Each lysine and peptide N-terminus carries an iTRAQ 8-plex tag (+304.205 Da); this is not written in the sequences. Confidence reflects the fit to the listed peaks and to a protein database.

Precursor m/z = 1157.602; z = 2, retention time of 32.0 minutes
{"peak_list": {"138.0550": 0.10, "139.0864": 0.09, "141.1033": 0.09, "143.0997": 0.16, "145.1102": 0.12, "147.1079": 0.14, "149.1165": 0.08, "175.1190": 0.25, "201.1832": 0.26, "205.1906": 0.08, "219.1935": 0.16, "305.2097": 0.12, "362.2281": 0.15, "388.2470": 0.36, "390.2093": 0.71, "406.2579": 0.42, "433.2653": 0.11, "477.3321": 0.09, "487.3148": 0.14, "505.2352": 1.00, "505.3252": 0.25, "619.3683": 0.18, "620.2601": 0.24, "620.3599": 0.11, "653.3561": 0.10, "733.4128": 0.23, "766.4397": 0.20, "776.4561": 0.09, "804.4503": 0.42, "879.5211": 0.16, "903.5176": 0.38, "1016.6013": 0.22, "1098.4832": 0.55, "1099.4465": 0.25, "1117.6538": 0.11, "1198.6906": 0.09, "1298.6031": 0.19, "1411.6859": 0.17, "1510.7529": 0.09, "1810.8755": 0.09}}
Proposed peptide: TVNNAVITVPAYFN[+0.9840]DSQR - 0.99
Modified residues: deamidation on N14
Chemical formula: C95[13C]7H160N27[15N]O33
Backbone bonds with an ion: 13 of 17
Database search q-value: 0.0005
Precursor neutral mass: 2313.189 Da
Peak assignments:
ion	m/z
y1+	175.1190
intact tag	305.2097
y3+	390.2093
b1+	406.2579
a2+	477.3321
b2-H2O+	487.3148
y4+	505.2352
b2+	505.3252
b3+	619.3683
y5+	620.2601
b4+	733.4128
a5+	776.4561
b5+	804.4503
b6+	903.5176
b7+	1016.6013
y9+	1098.4832
b8+	1117.6538
y11+	1298.6031
y12+	1411.6859
y13+	1510.7529

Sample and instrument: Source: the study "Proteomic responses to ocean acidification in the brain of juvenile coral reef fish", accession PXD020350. The analysed material came from Acanthochromis polyacanthus. The study examines how elevated CO2 (short-term, long-term developmental and inter-generational exposure) affects the brain proteome of 5-week-old juvenile spiny damselfish whose parents were either behaviourally sensitive or tolerant to elevated CO2. Pools of three brains per treatment and parental phenotype were labelled with iTRAQ 8-plex, giving two experiments (two family lines) each mixing four CO2 treatments for two parental phenotypes. The sample: material: whole brain; time: juvenile, 5 weeks old; extract: protein, tryptic peptides, SCX fractionated; mixed channels: control and elevated CO2 (short-term, long-term, inter-generational) for sensitive and tolerant parental phenotypes. Protein digestion was performed with trypsin. Mass spectrometer: Q Exactive HF.